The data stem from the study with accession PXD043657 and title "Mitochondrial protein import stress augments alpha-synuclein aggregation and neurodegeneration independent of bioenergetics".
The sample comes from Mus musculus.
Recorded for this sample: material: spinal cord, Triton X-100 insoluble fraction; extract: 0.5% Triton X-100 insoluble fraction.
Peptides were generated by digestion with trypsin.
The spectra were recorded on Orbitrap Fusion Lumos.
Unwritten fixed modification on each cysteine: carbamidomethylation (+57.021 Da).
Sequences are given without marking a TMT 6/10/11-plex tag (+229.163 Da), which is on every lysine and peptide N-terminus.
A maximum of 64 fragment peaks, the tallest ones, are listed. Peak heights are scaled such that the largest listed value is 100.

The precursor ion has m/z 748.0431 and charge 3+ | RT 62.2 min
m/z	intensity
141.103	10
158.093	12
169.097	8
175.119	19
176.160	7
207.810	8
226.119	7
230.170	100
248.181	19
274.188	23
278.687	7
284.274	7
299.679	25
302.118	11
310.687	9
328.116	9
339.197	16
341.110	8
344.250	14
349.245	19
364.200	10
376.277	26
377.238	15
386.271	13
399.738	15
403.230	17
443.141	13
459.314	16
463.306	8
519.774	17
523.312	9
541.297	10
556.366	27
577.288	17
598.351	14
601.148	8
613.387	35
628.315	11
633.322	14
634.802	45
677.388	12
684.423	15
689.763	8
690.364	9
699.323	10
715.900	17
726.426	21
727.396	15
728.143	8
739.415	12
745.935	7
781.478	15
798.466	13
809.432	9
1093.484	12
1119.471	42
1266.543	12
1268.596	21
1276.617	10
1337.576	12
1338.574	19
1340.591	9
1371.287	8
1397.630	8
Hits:
1. RPDEVPDDDEPAGPM[+15.9949]K [firm, 99%]
Molecular formula: C89[13C]8H154N22[15N]2O34S; Calculated mass: 2241.0989 Da; Mass error: +3.8 ppm; Bond coverage: 11 of 15; From protein: Neuroplastin (Nptn, P97300); Observed mass: 2241.107 Da; Residues the ladder does not order: P2-D3, V5-D7, P11-A12
Ion assignments: 376.277 y1; 523.312 y2; 310.687 y3++; 677.388 y4; 339.197 y4++; 386.271 b1; 598.351 b3; 299.679 b3++; 727.396 b4; 364.200 b4++; 519.774 b7++; 577.288 b8++; 1268.596 b9; 634.802 b9++; 1397.630 b10; 699.323 b10++; 459.314 y2-CH4SO; 556.366 y3-CH4SO; 278.687 y3-CH4SO++; 613.387 y4-CH4SO; 684.423 y5-CH4SO; 781.478 y6-CH4SO; 809.432 b5-NH3; 226.119 PAG internal; 302.118 GPM[+15.9949] internal; 328.116 PDD internal; 443.141 PDDD internal; 230.170 whole tag